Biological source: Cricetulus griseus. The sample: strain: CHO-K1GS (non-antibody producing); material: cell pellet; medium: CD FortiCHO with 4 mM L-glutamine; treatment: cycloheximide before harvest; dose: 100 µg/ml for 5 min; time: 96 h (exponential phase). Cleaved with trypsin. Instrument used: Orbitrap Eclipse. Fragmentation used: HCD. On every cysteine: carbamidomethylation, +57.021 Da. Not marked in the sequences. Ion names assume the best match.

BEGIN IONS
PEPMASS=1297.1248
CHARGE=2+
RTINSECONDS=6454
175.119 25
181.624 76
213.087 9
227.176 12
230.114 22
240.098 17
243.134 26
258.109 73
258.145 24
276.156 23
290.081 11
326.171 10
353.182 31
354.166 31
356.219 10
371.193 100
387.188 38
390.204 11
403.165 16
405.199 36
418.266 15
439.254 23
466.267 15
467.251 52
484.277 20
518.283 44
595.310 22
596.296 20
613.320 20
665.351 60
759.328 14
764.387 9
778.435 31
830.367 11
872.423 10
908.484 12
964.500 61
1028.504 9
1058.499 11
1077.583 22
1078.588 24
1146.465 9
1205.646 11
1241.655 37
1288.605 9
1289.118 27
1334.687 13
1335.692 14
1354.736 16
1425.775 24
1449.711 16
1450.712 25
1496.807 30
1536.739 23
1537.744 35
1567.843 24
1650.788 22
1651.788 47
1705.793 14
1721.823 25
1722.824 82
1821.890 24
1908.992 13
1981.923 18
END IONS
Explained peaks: y_2 +EK = 276.156; y_3 +E = 405.199; y_4 +L = 518.283; y_5 +F = 665.351; y_6 +L = 778.435; y_8 +GE = 964.500; y_9 +L = 1077.583; y_10 +Q = 1205.646; y_11 +E = 1334.687; y_12 +D = 1449.711; y_13 +S = 1536.739; y_14 +N = 1650.788; y_15 +A = 1721.823; b_2 +QE = 258.109; b_3 +L = 371.193; b_4 +I = 484.277; b_5 +E = 613.320; b_7 +CV = 872.423; y_2-H2O = 258.145; y_3-H2O = 387.188; b_2-H2O = 240.098; b_3-H2O = 353.182; b_3-NH3 = 354.166; b_4-H2O = 466.267; b_4-NH3 = 467.251; b_5-H2O = 595.310; b_5-NH3 = 596.296; a_2 = 230.114; p-NH3^2+ = 1288.605; internal LI = 227.176; internal EL = 243.134; internal EC = 290.081; internal ELI = 356.219; internal ELF = 390.204; internal IEC = 403.165; y_9 M+1 = 1078.588; p-NH3^2+ M+1 = 1289.118; y_11 M+1 = 1335.692; y_12 M+1 = 1450.712; y_13 M+1 = 1537.744
Peptide call: QELIECVANSDEQLGELFLEEK
Match confidence: 0.99
PTMs: only the fixed ones
Elemental formula: C111H177N27O42S
Calculated monoisotopic mass: 2592.2265 Da
Precursor mass error: +3.3 ppm
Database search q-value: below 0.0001
From protein: Elongation factor G, mitochondrial (Gfm1, G3I518)
Position in protein: 252-273
Observed mass: 2592.235 Da